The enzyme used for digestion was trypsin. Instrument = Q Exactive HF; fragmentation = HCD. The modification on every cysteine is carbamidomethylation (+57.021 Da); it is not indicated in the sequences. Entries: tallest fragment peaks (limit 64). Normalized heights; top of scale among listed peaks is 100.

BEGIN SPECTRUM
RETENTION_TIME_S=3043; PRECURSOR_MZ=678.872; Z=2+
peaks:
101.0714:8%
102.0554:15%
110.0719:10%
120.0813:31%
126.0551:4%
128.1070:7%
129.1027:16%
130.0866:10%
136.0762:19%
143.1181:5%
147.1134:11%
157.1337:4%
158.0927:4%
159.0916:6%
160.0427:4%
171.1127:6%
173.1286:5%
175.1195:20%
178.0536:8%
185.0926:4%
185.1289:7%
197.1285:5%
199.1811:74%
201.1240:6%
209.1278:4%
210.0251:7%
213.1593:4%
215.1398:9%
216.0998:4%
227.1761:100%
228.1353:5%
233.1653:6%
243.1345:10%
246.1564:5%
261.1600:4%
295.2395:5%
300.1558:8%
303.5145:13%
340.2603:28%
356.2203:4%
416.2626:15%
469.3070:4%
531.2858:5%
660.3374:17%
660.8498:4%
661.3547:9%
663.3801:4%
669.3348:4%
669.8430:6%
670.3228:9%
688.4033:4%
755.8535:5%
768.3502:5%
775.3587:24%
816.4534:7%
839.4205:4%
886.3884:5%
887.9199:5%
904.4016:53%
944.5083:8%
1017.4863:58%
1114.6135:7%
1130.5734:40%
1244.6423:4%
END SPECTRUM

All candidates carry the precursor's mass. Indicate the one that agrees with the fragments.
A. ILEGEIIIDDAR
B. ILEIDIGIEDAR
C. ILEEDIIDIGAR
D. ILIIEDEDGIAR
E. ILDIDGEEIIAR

Answer: D

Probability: 99%
Ions assigned:
mz,ion
175.1195,y1
246.1564,y2
416.2626,y4
531.2858,y5
660.3374,y6
775.3587,y7
904.4016,y8
1017.4863,y9
1130.5734,y10
227.1761,b2
340.2603,b3
158.0927,y1-NH3
886.3884,y8-H2O
199.1811,a2
143.1181,int(GI-CO)
157.1337,int(IA-CO)
171.1127,int(GI)
185.1289,int(IA)
215.1398,int(IE-CO)
243.1345,int(IE)
356.2203,int(IIE)
102.0554,immonium E